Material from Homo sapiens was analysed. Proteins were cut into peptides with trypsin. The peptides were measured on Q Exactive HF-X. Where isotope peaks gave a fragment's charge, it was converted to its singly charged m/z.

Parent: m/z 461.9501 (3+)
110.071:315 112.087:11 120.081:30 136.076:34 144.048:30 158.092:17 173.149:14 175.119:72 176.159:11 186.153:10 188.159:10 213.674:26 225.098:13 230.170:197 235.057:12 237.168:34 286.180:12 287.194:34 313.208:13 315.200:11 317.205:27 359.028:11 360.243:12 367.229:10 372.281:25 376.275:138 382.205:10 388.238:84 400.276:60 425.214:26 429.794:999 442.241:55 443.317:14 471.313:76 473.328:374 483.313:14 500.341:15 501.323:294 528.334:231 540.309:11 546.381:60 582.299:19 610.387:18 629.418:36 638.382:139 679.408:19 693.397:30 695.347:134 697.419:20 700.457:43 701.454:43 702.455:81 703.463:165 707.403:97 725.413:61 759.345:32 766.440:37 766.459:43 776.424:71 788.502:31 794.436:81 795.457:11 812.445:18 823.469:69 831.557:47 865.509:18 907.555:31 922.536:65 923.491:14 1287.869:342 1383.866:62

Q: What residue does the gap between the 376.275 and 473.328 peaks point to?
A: The difference is 97.053, which corresponds to proline (P), residue mass 97.053.

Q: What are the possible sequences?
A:
1. [TMT6plex]-SALHSSVPK[TMT6plex] [0.99]

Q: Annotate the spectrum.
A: {"immonium H": 110.071, "intact tag": 230.170, "y2^2+": 237.168, "b1": 317.205, "a2": 360.243, "y1": 376.275, "b2": 388.238, "int LHSS": 425.214, "y2": 473.328, "b3-18": 483.313, "b3": 501.323, "a4": 610.387, "b4": 638.382, "a5": 697.419, "b5-18": 707.403, "b5": 725.413, "b6-18": 794.436, "b6": 812.445, "y6-18": 865.509}

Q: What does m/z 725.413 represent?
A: The ion b5 accounts for m/z 725.413: the first 5 residues (SALHS), charge 1+.

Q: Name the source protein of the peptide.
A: Nucleosome-remodeling factor subunit BPTF (BPTF, Q12830), residues 1377 to 1385.

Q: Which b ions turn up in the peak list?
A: b1, b2, b3, b4, b5 and b6.